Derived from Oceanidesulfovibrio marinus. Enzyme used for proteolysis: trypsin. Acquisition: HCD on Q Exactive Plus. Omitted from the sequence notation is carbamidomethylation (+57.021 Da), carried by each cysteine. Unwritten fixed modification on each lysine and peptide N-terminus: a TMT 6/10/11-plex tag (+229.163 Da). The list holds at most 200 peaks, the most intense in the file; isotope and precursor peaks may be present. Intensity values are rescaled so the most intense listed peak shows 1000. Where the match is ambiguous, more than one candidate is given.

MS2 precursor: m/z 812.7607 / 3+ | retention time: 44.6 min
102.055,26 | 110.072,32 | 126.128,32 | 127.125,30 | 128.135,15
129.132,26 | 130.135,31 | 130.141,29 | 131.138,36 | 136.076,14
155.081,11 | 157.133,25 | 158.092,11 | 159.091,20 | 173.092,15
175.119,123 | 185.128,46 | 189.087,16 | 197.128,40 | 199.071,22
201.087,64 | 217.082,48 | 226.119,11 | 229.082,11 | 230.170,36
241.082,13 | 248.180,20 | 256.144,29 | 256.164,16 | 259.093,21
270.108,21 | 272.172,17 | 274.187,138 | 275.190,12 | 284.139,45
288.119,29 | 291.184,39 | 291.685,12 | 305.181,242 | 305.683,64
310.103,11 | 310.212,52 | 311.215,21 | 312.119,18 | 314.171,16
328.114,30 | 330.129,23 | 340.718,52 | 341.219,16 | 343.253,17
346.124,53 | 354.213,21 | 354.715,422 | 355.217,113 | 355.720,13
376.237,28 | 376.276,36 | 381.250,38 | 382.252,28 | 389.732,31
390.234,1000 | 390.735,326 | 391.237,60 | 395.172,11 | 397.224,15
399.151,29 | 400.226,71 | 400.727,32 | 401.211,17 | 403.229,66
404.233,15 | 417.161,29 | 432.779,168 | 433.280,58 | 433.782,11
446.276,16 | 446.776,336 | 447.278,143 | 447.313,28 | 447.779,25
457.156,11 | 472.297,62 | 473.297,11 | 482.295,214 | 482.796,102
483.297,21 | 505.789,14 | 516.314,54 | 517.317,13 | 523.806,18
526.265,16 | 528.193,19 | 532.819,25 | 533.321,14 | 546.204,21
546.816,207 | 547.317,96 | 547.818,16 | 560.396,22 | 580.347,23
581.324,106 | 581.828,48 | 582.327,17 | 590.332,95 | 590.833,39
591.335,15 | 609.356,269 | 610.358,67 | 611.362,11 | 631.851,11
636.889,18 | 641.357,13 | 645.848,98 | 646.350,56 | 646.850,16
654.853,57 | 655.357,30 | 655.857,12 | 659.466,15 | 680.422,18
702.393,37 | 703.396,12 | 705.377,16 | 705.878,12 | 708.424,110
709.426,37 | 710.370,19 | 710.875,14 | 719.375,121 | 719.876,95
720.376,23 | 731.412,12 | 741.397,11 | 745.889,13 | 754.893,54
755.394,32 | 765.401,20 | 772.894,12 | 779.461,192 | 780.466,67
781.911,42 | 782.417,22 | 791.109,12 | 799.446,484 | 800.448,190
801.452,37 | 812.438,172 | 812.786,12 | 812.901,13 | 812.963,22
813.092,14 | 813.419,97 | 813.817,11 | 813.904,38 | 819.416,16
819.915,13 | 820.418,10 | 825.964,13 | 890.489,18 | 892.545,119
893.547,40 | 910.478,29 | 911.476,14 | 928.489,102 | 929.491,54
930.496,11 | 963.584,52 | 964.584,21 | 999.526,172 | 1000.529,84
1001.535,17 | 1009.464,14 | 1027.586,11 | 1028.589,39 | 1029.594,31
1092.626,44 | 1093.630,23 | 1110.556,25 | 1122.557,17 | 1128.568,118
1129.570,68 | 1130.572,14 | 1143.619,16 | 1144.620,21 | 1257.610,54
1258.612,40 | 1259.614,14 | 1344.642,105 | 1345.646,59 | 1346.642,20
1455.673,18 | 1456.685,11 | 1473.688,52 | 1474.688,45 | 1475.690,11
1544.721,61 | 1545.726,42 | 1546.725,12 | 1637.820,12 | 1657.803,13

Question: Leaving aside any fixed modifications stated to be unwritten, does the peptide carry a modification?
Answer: Negative.

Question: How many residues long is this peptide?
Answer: 19 residues.

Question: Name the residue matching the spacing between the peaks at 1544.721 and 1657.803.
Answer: Spacing 113.082 -> leucine or isoleucine (L/I), residue mass 113.084.

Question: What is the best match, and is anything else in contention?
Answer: LEHVAIAESEEAEPWLEVR 99%

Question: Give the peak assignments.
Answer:
102.055  imm(E)
110.072  imm(H)
126.128  tag reporter
127.125  tag reporter
128.135  tag reporter
129.132  tag reporter
130.135  tag reporter
130.141  tag reporter
131.138  tag reporter
157.133  int(AI-CO)
158.092  y1-NH3
159.091  imm(W)
173.092  int(AE-CO)
175.119  y1
185.128  int(AI)
189.087  int(ES-CO)
199.071  int(ES-H2O)
201.087  int(AE)
217.082  int(ES)
230.170  whole tag
241.082  int(EE-H2O)
256.144  int(PW-CO)
256.164  int(AIA)
259.093  int(EE)
270.108  int(AES-H2O)
274.187  y2
275.190  y2+i
284.139  int(PW)
288.119  int(AES)
305.181  b3^2
305.683  b3^2+i
312.119  int(EEA-H2O)
314.171  int(IAE)
328.114  int(ESE-H2O)
330.129  int(EEA)
343.253  b1
346.124  int(ESE)
354.715  b4^2
355.217  b4^2+i
355.720  b4^2+2i
390.234  b5^2
390.735  b5^2+i
391.237  b5^2+2i
397.224  int(PWL)
400.226  y6^2
400.727  y6^2+i
403.229  y3
404.233  y3+i
417.161  int(AESE)
446.776  b6^2
447.278  b6^2+i
447.779  b6^2+2i
472.297  b2
473.297  b2+i
482.295  b7^2
482.796  b7^2+i
483.297  b7^2+2i
516.314  y4
517.317  y4+i
526.265  int(EPWL)
546.816  b8^2
547.317  b8^2+i
547.818  b8^2+2i
581.324  b9-H2O^2
581.828  b9-H2O^2+i
582.327  b9-H2O^2+2i
590.332  b9^2
590.833  b9^2+i
591.335  b9^2+2i
609.356  b3
610.358  b3+i
611.362  b3+2i
645.848  b10-H2O^2
646.350  b10-H2O^2+i
646.850  b10-H2O^2+2i
654.853  b10^2
655.357  b10^2+i
655.857  b10^2+2i
702.393  y5
703.396  y5+i
708.424  b4
709.426  b4+i
710.370  b11-H2O^2
710.875  b11-H2O^2+i
719.375  b11^2
719.876  b11^2+i
720.376  b11^2+2i
745.889  b12-H2O^2
754.893  b12^2
755.394  b12^2+i
779.461  b5
780.466  b5+i
799.446  y6
800.448  y6+i
801.452  y6+2i
819.416  b13^2
819.915  b13^2+i
820.418  b13^2+2i
892.545  b6
893.547  b6+i
910.478  y7-H2O
911.476  y7-H2O+i
928.489  y7
929.491  y7+i
930.496  y7+2i
963.584  b7
964.584  b7+i
999.526  y8
1000.529  y8+i
1001.535  y8+2i
1092.626  b8
1093.630  b8+i
1110.556  y9-H2O
1128.568  y9
1129.570  y9+i
1130.572  y9+2i
1257.610  y10
1258.612  y10+i
1259.614  y10+2i
1344.642  y11
1345.646  y11+i
1346.642  y11+2i
1455.673  y12-H2O
1456.685  y12-H2O+i
1473.688  y12
1474.688  y12+i
1475.690  y12+2i
1544.721  y13
1545.726  y13+i
1546.725  y13+2i
1637.820  b13
1657.803  y14